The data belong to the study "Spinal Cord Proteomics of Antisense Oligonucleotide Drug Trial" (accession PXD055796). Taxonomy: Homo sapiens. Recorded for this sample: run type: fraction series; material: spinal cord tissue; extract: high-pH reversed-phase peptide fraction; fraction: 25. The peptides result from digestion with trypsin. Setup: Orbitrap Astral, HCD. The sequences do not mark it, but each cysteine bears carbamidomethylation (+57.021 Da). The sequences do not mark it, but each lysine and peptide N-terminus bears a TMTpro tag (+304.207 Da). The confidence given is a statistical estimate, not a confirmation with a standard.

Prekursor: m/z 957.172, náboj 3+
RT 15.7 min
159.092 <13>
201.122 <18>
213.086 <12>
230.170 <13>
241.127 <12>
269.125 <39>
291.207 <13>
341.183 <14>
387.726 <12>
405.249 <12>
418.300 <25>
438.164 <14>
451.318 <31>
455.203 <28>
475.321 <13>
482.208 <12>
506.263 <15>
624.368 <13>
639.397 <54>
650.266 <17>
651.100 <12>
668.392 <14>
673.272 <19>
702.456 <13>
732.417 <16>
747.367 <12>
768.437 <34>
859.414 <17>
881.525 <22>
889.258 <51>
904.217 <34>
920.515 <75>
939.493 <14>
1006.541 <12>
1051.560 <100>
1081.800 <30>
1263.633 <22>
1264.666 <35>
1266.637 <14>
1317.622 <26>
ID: LLCTQMPDPGNWLSALESTK (strong, 90%)
Elemental formula: C114[13C]14H207N27[15N]4O38S2
Calculated mass: 2868.5011 Da
Backbone bonds with an ion: 8 of 19
Neutral mass: 2868.494 Da
Residues whose order the peaks leave open: L2-Q5, P7-D8, P9-A15, S18-T19
What each peak is: 159.092: imm(W), 269.125: internal PGN, 418.300: b1, 451.318: y1, 455.203: internal PGNW, 639.397: y3, 768.437: y4, 881.525: y5, 920.515: b5, 1051.560: b6, 1263.633: b8